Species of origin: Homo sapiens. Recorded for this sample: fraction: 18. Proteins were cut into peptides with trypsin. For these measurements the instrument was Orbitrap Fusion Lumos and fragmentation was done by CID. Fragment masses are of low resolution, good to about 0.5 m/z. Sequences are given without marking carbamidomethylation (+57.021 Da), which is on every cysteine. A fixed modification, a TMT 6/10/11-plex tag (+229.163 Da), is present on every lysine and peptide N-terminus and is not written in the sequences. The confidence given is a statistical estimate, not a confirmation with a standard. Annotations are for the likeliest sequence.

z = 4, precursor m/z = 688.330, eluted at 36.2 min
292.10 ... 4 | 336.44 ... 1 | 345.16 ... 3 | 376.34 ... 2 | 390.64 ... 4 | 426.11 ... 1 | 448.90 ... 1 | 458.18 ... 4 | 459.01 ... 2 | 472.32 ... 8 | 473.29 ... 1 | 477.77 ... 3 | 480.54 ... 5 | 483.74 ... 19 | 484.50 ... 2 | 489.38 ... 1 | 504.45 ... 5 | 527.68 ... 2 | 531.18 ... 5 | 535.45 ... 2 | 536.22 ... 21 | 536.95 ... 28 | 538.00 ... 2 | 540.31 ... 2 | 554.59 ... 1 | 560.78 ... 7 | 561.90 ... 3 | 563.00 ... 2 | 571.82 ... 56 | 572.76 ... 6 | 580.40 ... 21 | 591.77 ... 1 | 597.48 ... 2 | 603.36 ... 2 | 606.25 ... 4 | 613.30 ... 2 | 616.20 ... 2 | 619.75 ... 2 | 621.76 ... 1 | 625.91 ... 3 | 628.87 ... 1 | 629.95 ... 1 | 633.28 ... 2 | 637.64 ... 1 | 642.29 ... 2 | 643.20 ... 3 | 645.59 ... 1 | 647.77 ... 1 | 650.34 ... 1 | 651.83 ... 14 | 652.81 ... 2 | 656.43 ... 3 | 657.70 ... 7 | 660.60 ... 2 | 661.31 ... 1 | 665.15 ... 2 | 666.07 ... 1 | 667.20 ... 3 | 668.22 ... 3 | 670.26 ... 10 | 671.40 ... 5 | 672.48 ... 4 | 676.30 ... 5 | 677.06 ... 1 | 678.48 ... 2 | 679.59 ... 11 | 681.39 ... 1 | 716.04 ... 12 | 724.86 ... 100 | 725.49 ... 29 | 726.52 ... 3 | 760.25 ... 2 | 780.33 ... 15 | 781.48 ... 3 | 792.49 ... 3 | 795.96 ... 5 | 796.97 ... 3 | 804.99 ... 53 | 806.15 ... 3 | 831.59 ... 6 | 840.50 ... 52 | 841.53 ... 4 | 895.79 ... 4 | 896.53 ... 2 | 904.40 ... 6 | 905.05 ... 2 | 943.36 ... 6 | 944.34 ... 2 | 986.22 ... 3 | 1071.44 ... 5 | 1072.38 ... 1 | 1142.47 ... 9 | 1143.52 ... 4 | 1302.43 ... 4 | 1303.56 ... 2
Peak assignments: y1+ (376.34), b5++ (472.32), y8+++ (483.74), b6++ (536.22), y9+++ (536.95), b7++ (571.82), b3+ (633.28), b8++ (651.83), y8-H2O++ (716.04), y8++ (724.86), b4+ (780.33), b4+ 13C (781.48), y9++ (804.99), y10++ (840.50), y11++ (904.40), b5+ (943.36), b5+ 13C (944.34), y12++ (986.22), b6+ (1071.44), b6+ 13C (1072.38), b7+ (1142.47), b7+ 13C (1143.52), b8+ (1302.43), b8+ 13C (1303.56)
Best hit: ENCM[+15.9949]YQACPTQDCNKK
Confidence: 99%
Formula: C104[13C]12H187N28[15N]3O37S4
Monoisotopic mass: 2749.2901 Da
Backbone bonds with an ion: 7 of 15
Source protein: Replication protein A 70 kDa DNA-binding subunit (RPA1, P27694)
Protein positions: 474-489
Protein's organism: Homo sapiens
Observed mass: 2749.291 Da
Residues the ladder does not order: E1-C3, P9-K15